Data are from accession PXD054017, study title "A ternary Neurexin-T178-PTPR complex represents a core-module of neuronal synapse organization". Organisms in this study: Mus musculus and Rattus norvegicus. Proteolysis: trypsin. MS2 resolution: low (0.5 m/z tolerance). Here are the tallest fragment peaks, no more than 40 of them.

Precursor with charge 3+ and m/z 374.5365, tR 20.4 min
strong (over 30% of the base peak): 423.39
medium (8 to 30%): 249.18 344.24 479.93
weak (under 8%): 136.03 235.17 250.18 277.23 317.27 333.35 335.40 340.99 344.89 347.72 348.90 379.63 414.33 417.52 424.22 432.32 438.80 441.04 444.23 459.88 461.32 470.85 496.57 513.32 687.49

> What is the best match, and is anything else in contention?
YISAPEKTGR [99%]

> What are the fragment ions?
249.18 a2; 277.23 b2; 344.24 y6 2+; 423.39 y8 2+; 479.93 y9 2+